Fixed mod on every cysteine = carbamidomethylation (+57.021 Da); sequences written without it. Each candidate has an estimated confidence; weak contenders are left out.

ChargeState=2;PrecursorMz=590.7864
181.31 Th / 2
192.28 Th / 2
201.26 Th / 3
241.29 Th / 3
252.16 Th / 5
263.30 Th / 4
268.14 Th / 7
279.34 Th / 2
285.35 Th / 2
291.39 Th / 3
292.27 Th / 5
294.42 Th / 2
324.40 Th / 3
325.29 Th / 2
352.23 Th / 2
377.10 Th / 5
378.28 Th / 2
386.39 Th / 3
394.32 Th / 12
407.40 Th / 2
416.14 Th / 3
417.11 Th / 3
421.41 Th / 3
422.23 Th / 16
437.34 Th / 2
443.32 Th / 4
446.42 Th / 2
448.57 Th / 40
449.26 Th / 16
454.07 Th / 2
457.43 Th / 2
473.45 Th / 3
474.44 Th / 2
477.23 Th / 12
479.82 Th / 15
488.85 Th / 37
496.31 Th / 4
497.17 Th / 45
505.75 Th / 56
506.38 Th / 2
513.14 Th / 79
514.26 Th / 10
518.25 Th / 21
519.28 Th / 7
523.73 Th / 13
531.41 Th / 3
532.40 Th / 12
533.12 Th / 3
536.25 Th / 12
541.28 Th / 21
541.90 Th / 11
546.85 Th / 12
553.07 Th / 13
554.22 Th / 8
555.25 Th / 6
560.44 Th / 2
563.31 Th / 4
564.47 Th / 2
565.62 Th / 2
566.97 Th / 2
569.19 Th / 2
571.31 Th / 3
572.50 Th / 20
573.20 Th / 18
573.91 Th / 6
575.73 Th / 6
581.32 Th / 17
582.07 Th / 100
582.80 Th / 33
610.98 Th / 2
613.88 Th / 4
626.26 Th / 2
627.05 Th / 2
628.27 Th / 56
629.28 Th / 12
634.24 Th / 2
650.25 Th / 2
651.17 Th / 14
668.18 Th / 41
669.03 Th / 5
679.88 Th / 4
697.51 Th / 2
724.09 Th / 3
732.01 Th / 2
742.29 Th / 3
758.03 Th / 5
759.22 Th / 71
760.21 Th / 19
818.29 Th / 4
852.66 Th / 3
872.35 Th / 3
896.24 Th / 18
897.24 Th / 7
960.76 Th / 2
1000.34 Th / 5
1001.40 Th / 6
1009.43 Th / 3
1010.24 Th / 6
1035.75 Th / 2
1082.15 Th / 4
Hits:
* VANHMDGFQR[Label:13C(6)], 99%
Modifications: a heavy SILAC label on R10 | Formula: C43[13C]6H75N17O15S | Mass error: +2.7 ppm | Intensity explained: 55% | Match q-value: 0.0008 | Order not fixed by the main ion series: G7-F8
Peak assignments: b4 = 422.23; y7(2+) = 448.57; y8(2+) = 505.75; y4 = 513.14; y4 M+1 = 514.26; b5-NH3 = 536.25; y9(2+) = 541.28; b5 = 553.07; prec-H2O(2+) = 582.07; y5 = 628.27; y5 M+1 = 629.28; b6-H2O = 650.25; b6-NH3 = 651.17; b6 = 668.18; b6 M+1 = 669.03; y6-NH3 = 742.29; y6 = 759.22; y6 M+1 = 760.21; b8 = 872.35; y7 = 896.24; y7 M+1 = 897.24; b9 = 1000.34; y8 = 1010.24

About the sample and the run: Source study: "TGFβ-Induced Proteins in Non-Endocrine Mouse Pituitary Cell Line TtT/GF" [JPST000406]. The sample was taken from Mus musculus. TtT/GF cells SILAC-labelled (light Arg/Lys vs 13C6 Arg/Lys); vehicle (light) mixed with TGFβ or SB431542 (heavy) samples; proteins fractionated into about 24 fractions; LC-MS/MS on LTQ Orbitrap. Sample details: strain: TtT/GF; material: cultured cells; silac mix: vehicle (light) and SB431542 TGFβ receptor I inhibitor (heavy); fraction: fraction 15. Protease: trypsin. Spectra from LTQ Orbitrap. Expect fragment mass errors of up to 0.5 m/z.